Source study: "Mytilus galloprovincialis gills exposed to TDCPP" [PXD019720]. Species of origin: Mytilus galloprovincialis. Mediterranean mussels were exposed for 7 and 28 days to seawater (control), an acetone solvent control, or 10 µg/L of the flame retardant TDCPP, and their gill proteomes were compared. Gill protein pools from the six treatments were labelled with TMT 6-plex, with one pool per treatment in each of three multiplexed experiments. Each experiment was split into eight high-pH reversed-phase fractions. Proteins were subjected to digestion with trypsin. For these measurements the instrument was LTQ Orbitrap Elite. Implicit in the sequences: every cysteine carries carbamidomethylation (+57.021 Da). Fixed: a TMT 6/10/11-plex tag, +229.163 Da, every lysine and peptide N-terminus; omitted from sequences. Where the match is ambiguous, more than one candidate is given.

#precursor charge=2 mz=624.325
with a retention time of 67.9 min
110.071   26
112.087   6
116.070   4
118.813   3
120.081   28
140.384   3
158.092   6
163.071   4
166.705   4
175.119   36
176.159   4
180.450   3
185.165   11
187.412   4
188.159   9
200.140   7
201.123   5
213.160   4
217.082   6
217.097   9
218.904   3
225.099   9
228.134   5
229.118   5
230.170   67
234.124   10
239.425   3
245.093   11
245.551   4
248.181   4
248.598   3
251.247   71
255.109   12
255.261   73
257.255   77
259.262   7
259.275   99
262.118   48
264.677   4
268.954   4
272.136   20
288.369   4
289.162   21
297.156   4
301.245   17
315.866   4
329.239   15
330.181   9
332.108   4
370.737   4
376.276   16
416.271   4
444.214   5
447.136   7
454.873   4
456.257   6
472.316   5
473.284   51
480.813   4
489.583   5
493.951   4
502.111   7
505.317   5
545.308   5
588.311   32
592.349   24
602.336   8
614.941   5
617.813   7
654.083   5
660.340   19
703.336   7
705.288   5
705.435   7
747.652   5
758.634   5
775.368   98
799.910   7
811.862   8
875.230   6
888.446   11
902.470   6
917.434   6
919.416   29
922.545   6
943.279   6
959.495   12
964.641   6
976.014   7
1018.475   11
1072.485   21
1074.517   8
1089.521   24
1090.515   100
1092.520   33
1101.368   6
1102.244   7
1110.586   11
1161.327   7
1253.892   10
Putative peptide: VSEDDLANR
Probability: 0.99
Modified residues: only the fixed ones; Chemical formula: C48[13C]4H87N14[15N]O20; Intensity explained: 31%; Cleavages seen: 8 of 8; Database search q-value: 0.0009; Taxon: Mytilus galloprovincialis; Precursor neutral mass: 1246.635 Da; Stretches of unproven order: none
Ions assigned:
112.087	immonium R-NH3
158.092	y1-NH3
175.119	y1
230.170	intact tag
272.136	y2-NH3
289.162	y2
301.245	a1
329.239	b1
332.108	internal SED
416.271	b2
447.136	internal SEDD
456.257	y4-NH3
473.284	y4
545.308	b3
588.311	y5
660.340	b4
703.336	y6
775.368	b5
888.446	b6
919.416	y8
959.495	b7